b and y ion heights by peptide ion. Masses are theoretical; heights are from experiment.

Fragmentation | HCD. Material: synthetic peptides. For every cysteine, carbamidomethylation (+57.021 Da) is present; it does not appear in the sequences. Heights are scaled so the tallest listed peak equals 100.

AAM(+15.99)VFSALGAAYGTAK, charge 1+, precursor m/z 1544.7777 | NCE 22
539.282;23 <y5>
610.320;54 <y6>
681.357;22 <y7>
694.323;7 <b7>
738.378;78 <y8>
807.407;35 <b8>
851.462;39 <y9>
864.428;23 <b9>
922.499;14 <y10>
935.466;66 <b10>
1006.503;100 <b11>
1009.531;24 <y11>
1156.600;18 <y12>
1169.566;63 <b12>
1226.587;15 <b13>
1327.635;29 <b14>
1398.672;25 <b15>
1402.703;8 <y14>

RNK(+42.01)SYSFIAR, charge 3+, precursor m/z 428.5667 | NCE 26
175.119;11 <y1>
221.132;12 <b3²⁺>
246.156;22 <y2>
253.658;4 <y4²⁺>
264.648;7 <b4²⁺>
271.151;5 <b2>
359.240;49 <y3>
389.696;8 <b6²⁺>
506.309;45 <y4>
528.289;61 <b4>
593.341;100 <y5>
691.352;20 <b5>
756.404;16 <y6>
778.384;12 <b6>
843.436;3 <y7>
925.453;2 <b7>

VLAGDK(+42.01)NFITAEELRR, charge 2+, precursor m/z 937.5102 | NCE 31
175.119;18 <y1>
213.160;11 <b2>
284.197;2 <b3>
444.304;5 <y3>
567.817;2 <y9²⁺>
573.347;9 <y4>
624.838;3 <y10²⁺>
626.351;2 <b6>
709.891;100 <y11²⁺>
767.405;2 <y12²⁺>
773.426;4 <y6>
795.915;10 <y13²⁺>
831.434;27 <y14²⁺>
874.474;7 <y7>
887.462;7 <b8>
887.976;9 <y15²⁺>
987.558;3 <y8>
1134.627;2 <y9>
1699.901;6 <b15>

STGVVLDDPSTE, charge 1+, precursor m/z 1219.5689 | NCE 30
148.060;6 <y1>
189.087;9 <b2>
246.108;17 <b3>
249.108;19 <y2>
345.177;77 <b4>
433.193;100 <y4>
444.245;51 <b5>
548.220;27 <y5>
557.329;11 <b6>
672.356;15 <b7>
776.331;13 <y7>
787.383;23 <b8>
875.399;9 <y8>

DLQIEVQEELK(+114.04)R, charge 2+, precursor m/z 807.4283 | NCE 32
175.119;12 <y1>
229.118;29 <b2>
357.177;62 <b3>
417.257;9 <y2>
470.261;16 <b4>
508.280;1 <y7²⁺>
530.341;11 <y3>
599.304;11 <b5>
629.344;1 <y9²⁺>
659.383;17 <y4>
698.372;3 <b6>
788.426;29 <y5>
916.485;58 <y6>
1015.553;62 <y7>
1144.596;100 <y8>
1257.680;53 <y9>
1385.738;5 <y10>

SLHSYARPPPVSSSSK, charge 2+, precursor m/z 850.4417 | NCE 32
147.113;9 <y1>
234.145;25 <y2>
321.177;20 <y3>
338.182;41 <b3>
408.209;19 <y4>
425.214;19 <b4>
495.241;41 <y5>
659.315;18 <b6>
733.873;20 <b14²⁺>
750.384;91 <y14²⁺>
777.389;20 <b15²⁺>
815.416;100 <b7>
885.468;85 <y9>
1041.569;15 <y10>
1112.606;32 <y11>
1205.643;26 <b11>
1275.669;29 <y12>
1362.701;86 <y13>

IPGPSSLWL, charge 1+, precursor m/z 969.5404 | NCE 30
211.144;8 <b2>
268.166;4 <b3>
318.181;6 <y2>
452.250;5 <b5>
539.282;28 <b6>
652.366;36 <b7>
702.382;14 <y6>
759.404;8 <y7>
838.446;30 <b8>
856.456;100 <y8>

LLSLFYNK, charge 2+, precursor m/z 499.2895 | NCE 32
147.113;7 <y1>
227.175;41 <b2>
261.156;37 <y2>
314.207;10 <b3>
424.219;40 <y3>
571.287;41 <y4>
684.372;14 <y5>
771.404;100 <y6>
884.488;16 <y7>

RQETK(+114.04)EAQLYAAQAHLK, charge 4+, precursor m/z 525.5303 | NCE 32
147.113;20 <y1>
260.197;13 <y2>
285.167;8 <b2>
298.679;4 <y5²⁺>
319.830;3 <b7³⁺>
334.198;12 <y6²⁺>
369.716;10 <y7²⁺>
379.201;6 <b5²⁺>
397.256;22 <y3>
414.210;21 <b3>
443.723;8 <b6²⁺>
451.248;16 <y8²⁺>
468.293;36 <y4>
478.244;4 <b11³⁺>
479.241;22 <b7²⁺>
507.790;4 <y9²⁺>
515.257;33 <b4>
543.270;41 <b8²⁺>
596.352;31 <y5>
599.812;42 <b9²⁺>
667.389;76 <y6>
681.344;11 <b10²⁺>
716.863;6 <b11²⁺>
738.426;100 <y7>
752.381;4 <b12²⁺>
757.395;10 <b5>
886.438;13 <b6>
901.489;48 <y8>
1014.573;12 <y9>
1085.533;6 <b8>

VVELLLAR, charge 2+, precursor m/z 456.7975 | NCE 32
175.119;14 <y1>
199.144;23 <b2>
246.156;7 <y2>
328.187;8 <b3>
359.240;12 <y3>
472.324;19 <y4>
585.408;30 <y5>
714.451;100 <y6>
813.519;17 <y7>

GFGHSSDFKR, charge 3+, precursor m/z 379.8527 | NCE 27
175.119;17 <y1>
205.097;10 <b2>
225.645;100 <y3²⁺>
262.119;2 <b3>
283.158;1 <y4²⁺>
303.214;25 <y2>
326.674;3 <y5²⁺>
370.190;9 <y6²⁺>
399.178;4 <b4>
438.720;18 <y7²⁺>
450.282;13 <y3>
467.230;60 <y8²⁺>
486.210;3 <b5>
540.765;3 <y9²⁺>
565.309;5 <y4>
652.341;13 <y5>
688.269;14 <b7>
739.373;40 <y6>

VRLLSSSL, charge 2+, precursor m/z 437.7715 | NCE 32
132.102;100 <y1>
219.134;52 <y2>
256.177;17 <b2>
285.192;19 <b5²⁺>
369.261;12 <b3>
372.224;16 <b7²⁺>
482.345;42 <b4>
569.377;36 <b5>
656.409;54 <b6>
743.441;68 <b7>

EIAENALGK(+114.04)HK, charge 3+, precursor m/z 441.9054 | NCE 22
147.113;3 <y1>
243.134;4 <b2>
384.230;6 <y6²⁺>
441.251;44 <y7²⁺>
505.773;27 <y8²⁺>
541.291;100 <y9²⁺>
583.331;8 <y4>
597.833;2 <y10²⁺>
696.415;3 <y5>